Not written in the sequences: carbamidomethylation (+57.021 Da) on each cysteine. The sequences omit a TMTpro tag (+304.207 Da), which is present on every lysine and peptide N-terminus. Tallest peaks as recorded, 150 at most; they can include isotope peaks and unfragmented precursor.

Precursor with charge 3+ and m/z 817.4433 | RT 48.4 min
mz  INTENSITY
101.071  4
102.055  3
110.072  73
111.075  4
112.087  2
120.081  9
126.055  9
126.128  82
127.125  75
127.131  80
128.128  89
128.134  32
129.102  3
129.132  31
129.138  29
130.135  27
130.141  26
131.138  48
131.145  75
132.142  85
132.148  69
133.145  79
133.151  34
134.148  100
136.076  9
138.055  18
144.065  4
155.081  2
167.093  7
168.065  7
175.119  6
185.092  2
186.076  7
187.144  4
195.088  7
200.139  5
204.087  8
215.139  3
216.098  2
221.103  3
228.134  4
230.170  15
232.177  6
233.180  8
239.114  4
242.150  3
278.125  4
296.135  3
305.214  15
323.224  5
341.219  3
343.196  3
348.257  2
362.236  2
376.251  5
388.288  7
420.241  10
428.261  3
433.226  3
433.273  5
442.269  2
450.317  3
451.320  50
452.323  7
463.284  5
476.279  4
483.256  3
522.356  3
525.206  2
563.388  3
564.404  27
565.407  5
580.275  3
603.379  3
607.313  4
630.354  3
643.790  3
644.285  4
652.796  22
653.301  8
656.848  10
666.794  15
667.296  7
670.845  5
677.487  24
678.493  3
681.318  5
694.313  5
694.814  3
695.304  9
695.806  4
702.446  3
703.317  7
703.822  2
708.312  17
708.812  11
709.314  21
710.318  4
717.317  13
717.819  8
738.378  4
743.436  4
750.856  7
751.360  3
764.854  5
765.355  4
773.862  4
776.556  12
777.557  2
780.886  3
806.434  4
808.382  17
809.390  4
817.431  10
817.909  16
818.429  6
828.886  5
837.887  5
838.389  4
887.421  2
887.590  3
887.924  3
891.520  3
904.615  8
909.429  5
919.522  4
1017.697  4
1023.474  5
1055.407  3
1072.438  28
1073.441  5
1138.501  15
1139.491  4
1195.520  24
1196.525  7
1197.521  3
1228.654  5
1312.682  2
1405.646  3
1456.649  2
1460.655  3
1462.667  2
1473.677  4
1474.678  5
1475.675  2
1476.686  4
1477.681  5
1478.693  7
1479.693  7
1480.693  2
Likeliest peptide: DCEVTNDGHTIQVILK
Estimated confidence: 0.99
Mods: only the fixed ones
Elemental formula: C93[13C]14H178N24[15N]4O34S
Calculated mass: 2449.3132 Da
Species: Homo sapiens
Neutral mass: 2449.308 Da
Order not shown by the fragments: none
What each peak is: {"101.071": "Imm-Q", "102.055": "Imm-E", "110.072": "Imm-H", "111.075": "Imm-H M+1", "126.128": "reporter", "127.125": "reporter", "127.131": "reporter", "128.128": "reporter", "128.134": "reporter", "129.132": "reporter", "129.138": "reporter", "130.135": "reporter", "130.141": "reporter", "131.138": "reporter", "131.145": "reporter", "132.142": "reporter", "132.148": "reporter", "133.145": "reporter", "133.151": "reporter", "134.148": "reporter", "167.093": "int. GH-CO", "187.144": "int. TI-CO", "195.088": "int. GH", "200.139": "int. QV-CO", "215.139": "int. TI", "216.098": "int. TN", "221.103": "int. HT-H2O", "228.134": "int. QV", "239.114": "int. HT", "242.150": "int. IQ", "278.125": "int. GHT-H2O", "296.135": "int. GHT", "305.214": "cleaved tag", "341.219": "int. IQV", "343.196": "int. TIQ", "420.241": "b(1)", "442.269": "int. TIQV", "451.320": "y(1)", "452.323": "y(1) M+1", "564.404": "y(2)", "565.407": "y(2) M+1", "580.275": "b(2)", "666.794": "b(9)++", "667.296": "b(9)++ M+1", "677.487": "y(3)", "678.493": "y(3) M+1", "681.318": "a(3)", "708.312": "b(10)-H2O++", "708.812": "b(10)-H2O++ M+1", "709.314": "b(3)", "710.318": "b(3) M+1", "717.317": "b(10)++", "717.819": "b(10)++ M+1", "764.854": "b(11)-H2O++", "765.355": "b(11)-H2O++ M+1", "773.862": "b(11)++", "776.556": "y(4)", "777.557": "y(4) M+1", "808.382": "b(4)", "809.390": "b(4) M+1", "828.886": "b(12)-H2O++", "837.887": "b(12)++", "838.389": "b(12)++ M+1", "887.421": "b(13)++", "887.590": "y(5)-NH3", "887.924": "b(13)++ M+1", "904.615": "y(5)", "909.429": "b(5)", "1017.697": "y(6)", "1023.474": "b(6)", "1138.501": "b(7)", "1195.520": "b(8)", "1196.525": "b(8) M+1", "1197.521": "b(8) M+2"}

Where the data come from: The specimen is from Homo sapiens. Experimental condition: strain: HEK293; material: cells; fraction: 8. Protein cleavage by trypsin. The instrument was Q Exactive, and the fragmentation method was HCD.